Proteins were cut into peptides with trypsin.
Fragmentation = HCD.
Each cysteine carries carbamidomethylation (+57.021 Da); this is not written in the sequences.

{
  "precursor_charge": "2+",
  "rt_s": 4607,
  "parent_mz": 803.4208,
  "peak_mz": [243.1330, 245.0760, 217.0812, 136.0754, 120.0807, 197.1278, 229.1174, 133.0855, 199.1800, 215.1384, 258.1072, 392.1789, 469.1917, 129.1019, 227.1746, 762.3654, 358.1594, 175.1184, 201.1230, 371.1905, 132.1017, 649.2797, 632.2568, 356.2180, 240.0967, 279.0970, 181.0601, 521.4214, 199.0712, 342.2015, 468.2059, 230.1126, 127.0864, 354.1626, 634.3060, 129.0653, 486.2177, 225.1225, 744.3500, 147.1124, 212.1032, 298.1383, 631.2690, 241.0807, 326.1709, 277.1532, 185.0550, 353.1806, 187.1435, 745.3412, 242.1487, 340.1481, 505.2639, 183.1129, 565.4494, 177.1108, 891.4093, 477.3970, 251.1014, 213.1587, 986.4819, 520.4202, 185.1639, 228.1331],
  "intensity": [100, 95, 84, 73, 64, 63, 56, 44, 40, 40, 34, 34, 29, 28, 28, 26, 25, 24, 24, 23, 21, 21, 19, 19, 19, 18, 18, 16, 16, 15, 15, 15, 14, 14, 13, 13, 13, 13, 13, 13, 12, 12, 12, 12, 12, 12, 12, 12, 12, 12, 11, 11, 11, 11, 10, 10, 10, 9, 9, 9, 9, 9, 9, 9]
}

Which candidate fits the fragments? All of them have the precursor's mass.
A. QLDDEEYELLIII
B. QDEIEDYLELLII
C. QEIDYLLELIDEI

(C)
b and y ions matched: 2 for A, 2 for B and 6 for C.

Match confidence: 99%
Fragment assignments: 132.1017 y1, 136.0754 immonium Y, 230.1126 a2, 240.0967 b2-18, 241.0807 b2-17, 243.1330 y2-18, 258.1072 b2, 342.2015 internal-LID, 353.1806 b3-18, 354.1626 b3-17, 356.2180 internal-LLE, 358.1594 y3-18, 371.1905 b3, 392.1789 internal-IDY, 468.2059 b4-18, 469.1917 b4-17, 486.2177 b4, 505.2639 internal-IDYL, 631.2690 b5-18, 632.2568 b5-17, 649.2797 b5, 744.3500 b6-18, 745.3412 b6-17, 762.3654 b6, 986.4819 b8-18